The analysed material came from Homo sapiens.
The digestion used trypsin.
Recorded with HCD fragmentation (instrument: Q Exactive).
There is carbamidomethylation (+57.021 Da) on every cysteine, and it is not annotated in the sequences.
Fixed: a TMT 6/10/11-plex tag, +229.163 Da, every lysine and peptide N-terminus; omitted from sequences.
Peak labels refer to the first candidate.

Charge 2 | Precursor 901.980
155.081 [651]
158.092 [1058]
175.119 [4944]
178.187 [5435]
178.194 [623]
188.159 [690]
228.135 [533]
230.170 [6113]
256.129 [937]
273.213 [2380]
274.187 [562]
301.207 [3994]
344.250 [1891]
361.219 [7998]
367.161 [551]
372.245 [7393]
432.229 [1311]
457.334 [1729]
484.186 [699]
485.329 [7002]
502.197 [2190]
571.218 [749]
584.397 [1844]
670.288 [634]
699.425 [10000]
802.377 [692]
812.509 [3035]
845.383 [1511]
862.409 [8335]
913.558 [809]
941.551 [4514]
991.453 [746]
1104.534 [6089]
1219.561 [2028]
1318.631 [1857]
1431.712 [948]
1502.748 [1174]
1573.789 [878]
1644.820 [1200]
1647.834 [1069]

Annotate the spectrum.
y1 175.12, y2 274.19, y3 361.22, y8 862.41, y9 991.45, y10 1104.53, y11 1219.56, y12 1318.63, y13 1431.71, y14 1502.75, b1 301.21, b2 372.25, b3 485.33, b4 584.40, b5 699.43, b6 812.51, b7 941.55, y1-NH3 158.09, y8-NH3 845.38, a1 273.21, a2 344.25, a3 457.33, a7 913.56, internal PG 155.08, internal PGT 256.13, internal PGTMD 502.20, whole tag 230.17

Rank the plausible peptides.
AALVDLEPGTMDSVR
Posterior probability: 99%
Not ruled out: -